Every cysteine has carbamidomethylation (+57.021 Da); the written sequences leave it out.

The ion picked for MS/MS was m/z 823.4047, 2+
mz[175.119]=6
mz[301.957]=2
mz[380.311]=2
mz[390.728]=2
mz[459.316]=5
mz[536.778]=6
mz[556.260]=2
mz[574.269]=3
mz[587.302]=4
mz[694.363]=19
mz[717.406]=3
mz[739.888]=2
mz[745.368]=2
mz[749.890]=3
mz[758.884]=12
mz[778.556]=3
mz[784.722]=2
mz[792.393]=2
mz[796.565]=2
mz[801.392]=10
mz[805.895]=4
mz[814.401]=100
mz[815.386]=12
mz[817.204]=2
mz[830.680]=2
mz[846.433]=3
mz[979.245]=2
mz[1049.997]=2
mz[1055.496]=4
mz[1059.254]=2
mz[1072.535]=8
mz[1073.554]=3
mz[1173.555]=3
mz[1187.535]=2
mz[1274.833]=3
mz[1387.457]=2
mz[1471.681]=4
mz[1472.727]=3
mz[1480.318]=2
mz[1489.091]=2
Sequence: EETLTPEEEEKRR (99%)
PTMs: none
Molecular formula: C67H112N20O28
Theoretical neutral mass: 1644.7955 Da
Precursor error: -0.4 ppm
Explained intensity: 70%
Cleavages seen: 8 of 12
Precursor neutral mass: 1644.795 Da
Order not shown by the fragments: T3-L4, P6-E7, K11-R12
Marked peaks: 175.119: y1, 459.316: y3, 717.406: y5, 846.433: y6, 1072.535: y8, 536.778: y8++, 587.302: y9++, 694.363: y11++, 758.884: y12++, 574.269: b5, 1471.681: b12, 1055.496: y8-NH3, 749.890: y12-H2O++, 556.260: b5-H2O, 814.401: p-H2O++

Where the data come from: Fragmentation was done with HCD. Origin: chemical peptide synthesis.